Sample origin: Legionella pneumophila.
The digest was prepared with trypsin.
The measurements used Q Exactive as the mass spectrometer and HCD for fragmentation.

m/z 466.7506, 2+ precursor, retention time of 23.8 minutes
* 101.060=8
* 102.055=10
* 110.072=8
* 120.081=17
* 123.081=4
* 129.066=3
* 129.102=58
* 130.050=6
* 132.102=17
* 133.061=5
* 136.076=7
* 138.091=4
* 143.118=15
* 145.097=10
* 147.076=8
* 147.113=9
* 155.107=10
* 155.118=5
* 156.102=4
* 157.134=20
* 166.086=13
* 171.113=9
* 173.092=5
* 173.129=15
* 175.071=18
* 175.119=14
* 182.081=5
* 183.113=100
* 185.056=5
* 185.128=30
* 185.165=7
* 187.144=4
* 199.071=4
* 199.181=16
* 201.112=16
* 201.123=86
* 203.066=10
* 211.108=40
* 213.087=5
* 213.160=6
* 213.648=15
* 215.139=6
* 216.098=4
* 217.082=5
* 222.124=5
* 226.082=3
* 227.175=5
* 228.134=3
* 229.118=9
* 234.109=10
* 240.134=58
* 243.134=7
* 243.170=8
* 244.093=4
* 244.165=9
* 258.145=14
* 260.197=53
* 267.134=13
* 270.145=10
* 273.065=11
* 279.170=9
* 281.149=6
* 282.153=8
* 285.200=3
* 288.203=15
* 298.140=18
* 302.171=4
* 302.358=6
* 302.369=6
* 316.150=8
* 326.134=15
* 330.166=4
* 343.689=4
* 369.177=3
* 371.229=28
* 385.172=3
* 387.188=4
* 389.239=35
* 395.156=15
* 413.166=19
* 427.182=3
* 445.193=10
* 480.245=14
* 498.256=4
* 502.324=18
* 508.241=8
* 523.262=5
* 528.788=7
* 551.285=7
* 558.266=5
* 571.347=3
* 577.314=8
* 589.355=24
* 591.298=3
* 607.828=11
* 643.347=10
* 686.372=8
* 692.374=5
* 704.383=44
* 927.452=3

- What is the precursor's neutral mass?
  Take the m/z, subtract 1.00728, multiply what remains by 2, and you get 931.487 Da.

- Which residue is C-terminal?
  Leucine or isoleucine, i.e. L/I.

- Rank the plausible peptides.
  {"EVDSIEKL": "99%"}

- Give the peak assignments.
  201.12 (a2) | 260.20 (y2) | 704.38 (y6) | 211.11 (b2-H2O) | 389.24 (y3) | 371.23 (y3-H2O) | 589.36 (y5) | 413.17 (b4-H2O) | 502.32 (y4) | 132.10 (y1) | 326.13 (b3-H2O) | 102.06 (a1) | 445.19 (int DSIE) | 229.12 (b2) | 316.15 (a3) | 686.37 (y6-H2O) | 243.17 (y2-NH3) | 330.17 (int SIE) | 343.69 (y6-H2O(2+)) | 571.35 (y5-H2O)

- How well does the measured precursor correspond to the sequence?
  theoretical_mz=466.7504; error=+0.4 ppm.

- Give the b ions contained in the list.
  b2.

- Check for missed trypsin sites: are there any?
  Missed cleavage count: 1; located after K7.

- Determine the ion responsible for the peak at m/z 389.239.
  At m/z 389.239 the ion is y3, which denotes the last 3 residues (EKL), charge 1+.